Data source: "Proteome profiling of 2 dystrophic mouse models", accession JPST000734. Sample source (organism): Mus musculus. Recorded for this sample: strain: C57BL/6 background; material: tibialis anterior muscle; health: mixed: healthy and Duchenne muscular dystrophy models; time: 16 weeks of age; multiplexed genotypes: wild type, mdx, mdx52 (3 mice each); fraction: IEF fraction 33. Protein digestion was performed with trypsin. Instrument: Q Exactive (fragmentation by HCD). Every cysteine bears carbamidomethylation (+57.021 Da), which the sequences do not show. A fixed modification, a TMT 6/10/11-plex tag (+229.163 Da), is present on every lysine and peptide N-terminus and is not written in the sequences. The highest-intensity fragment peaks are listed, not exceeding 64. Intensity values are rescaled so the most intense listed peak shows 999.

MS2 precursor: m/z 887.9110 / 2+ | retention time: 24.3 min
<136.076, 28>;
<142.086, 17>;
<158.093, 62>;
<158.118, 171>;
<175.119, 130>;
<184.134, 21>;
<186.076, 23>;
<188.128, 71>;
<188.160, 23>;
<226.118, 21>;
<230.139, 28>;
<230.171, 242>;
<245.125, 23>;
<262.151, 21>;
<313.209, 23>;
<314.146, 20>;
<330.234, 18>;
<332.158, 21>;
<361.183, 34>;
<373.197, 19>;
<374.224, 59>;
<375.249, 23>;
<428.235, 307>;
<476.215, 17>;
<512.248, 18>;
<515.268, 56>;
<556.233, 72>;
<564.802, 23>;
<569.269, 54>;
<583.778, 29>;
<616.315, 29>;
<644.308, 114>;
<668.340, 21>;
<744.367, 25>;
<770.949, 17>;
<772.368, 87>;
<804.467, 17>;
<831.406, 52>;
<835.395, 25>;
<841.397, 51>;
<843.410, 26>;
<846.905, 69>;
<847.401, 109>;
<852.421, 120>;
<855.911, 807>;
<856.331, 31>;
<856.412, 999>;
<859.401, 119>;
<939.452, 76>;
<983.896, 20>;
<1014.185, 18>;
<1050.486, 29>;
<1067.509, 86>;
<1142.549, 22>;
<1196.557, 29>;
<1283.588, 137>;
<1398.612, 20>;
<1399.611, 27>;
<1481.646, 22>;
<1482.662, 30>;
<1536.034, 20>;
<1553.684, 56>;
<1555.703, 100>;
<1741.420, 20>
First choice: M(ox)DSEQSPSVGYSSR
Confidence in the match: firm, 99%
Mods: oxidation on M1
Monoisotopic mass: 1773.8042 Da
Error: +1.8 ppm
Cleavages seen: 11 of 13
Source protein: Endoribonuclease Dicer (Dicer1, Q8R418)
Position in protein: 1275-1288
Protein's organism: Mus musculus
Neutral mass: 1773.807 Da
Order taken from the database: P7-S8, Y11-S12
Fragment assignments: Y immonium at 136.076 | y1-NH3 at 158.093 | y1 at 175.119 | whole tag at 230.171 | y2-NH3 at 245.125 | y2 at 262.151 | y3-NH3 at 332.158 | b2-CH4SO at 428.235 | y4 at 512.248 | b3-CH4SO at 515.268 | y5 at 569.269 | b4-CH4SO at 644.308 | y6 at 668.340 | b5-CH4SO at 772.368 | y8-NH3 at 835.395 | y8 at 852.421 | precursor-CH4SO²⁺ at 855.911 | precursor-CH4SO²⁺ isotope at 856.412 | b6-CH4SO at 859.401 | y9 at 939.452 | y10-NH3 at 1050.486 | y10 at 1067.509 | b9-CH4SO at 1142.549 | y11 at 1196.557 | y12 at 1283.588 | y13 at 1398.612 | y13 isotope at 1399.611